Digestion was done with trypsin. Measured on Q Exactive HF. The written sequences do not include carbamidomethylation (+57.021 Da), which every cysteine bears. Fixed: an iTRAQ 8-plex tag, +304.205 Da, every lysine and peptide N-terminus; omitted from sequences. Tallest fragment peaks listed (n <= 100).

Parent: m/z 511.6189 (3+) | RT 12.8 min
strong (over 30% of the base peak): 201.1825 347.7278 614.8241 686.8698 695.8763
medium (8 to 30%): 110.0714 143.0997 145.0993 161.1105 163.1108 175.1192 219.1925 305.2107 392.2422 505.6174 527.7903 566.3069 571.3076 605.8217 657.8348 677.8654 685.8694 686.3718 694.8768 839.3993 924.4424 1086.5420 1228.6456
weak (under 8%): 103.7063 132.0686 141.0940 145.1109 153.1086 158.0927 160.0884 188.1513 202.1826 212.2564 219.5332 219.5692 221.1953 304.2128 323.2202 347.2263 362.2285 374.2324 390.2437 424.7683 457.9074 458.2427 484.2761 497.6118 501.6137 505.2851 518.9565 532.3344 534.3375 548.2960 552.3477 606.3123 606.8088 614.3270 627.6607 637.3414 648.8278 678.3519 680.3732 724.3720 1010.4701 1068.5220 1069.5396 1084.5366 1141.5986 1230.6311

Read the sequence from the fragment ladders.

Precursor (3+) at m/z 511.6189: neutral mass 1531.835 Da.

b ladder from the N-terminus, baseline proton = 1.007:
b1 392.2422: +391.2349 = S with the terminal +304.21
b3 566.3069: +174.0647 = perhaps S + S
b4 637.3414: +71.0345 = A
b5 724.3720: +87.0306 = S
b6 839.3993: +115.0273 = D
Remainder from the last b ion to MH+ minus water: 675.43 = a gap, not read here

Reading, N- to C-terminus: S[174.0647 Da]ASD[675.43 Da] (unresolved stretches are given as masses).

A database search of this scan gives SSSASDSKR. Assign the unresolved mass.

174.0647 Da is SS, whose residues add up to 174.064.
675.43 Da is SK[iTRAQ8plex]R, whose residues add up to 675.433.
Its calculated mass is 1531.842 Da, and the precursor gives 1531.835.

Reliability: 0.99
Ion assignments: [(158.0927, "y1-17"), (175.1192, "y1"), (304.2128, "y2^2"), (305.2107, "whole tag"), (347.7278, "y3^2"), (392.2422, "b1"), (484.2761, "y6^2"), (505.6174, "prec-18^3"), (527.7903, "y7^2"), (548.2960, "b3-18"), (566.3069, "b3"), (571.3076, "y8^2"), (637.3414, "b4"), (724.3720, "b5"), (839.3993, "b6"), (1141.5986, "y8")]